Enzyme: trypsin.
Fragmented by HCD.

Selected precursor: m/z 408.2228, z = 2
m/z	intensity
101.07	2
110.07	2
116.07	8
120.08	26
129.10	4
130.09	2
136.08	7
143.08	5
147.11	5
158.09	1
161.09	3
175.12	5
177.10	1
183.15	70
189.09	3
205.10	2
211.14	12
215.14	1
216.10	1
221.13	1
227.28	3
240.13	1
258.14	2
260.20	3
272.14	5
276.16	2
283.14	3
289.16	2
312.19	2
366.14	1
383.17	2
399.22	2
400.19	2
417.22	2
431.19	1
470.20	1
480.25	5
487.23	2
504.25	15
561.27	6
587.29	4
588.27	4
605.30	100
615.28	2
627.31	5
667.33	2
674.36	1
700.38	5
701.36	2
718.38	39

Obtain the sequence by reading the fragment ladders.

Given a precursor m/z of 408.2228 and a charge of 2+, the neutral mass equals 814.431 Da.

The y ladder begins at 19.018 (water plus a proton) and is read from the C-terminus:
y1 175.12: +156.10 = R
y2 289.16: +114.04 = N
y3 417.22: +128.06 = Q
y4 504.25: +87.03 = S
y5 605.30: +101.05 = T
y6 718.38: +113.08 = L/I
Difference between MH+ and the last y ion: 97.06 = P

b series, read from the N-terminus, beginning at a proton (1.007):
b2 211.14: +210.13 = possibly L/I + P (order not shown)
b3 312.19: +101.05 = T

The peptide in the match is PITSQNR, at 814.430 Da by calculation. The ladders do not distinguish L from I.

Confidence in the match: almost certain, 99%
Annotated peaks:
101.07 → imm Q
158.09 → y1-NH3
161.09 → int TS-CO
175.12 → y1
183.15 → a2
189.09 → int TS
211.14 → b2
215.14 → int IT
216.10 → int SQ
272.14 → y2-NH3
289.16 → y2
312.19 → b3
400.19 → y3-NH3
417.22 → y3
431.19 → int TSQN
487.23 → y4-NH3
504.25 → y4
587.29 → y5-H2O
588.27 → y5-NH3
605.30 → y5
700.38 → y6-H2O
701.36 → y6-NH3
718.38 → y6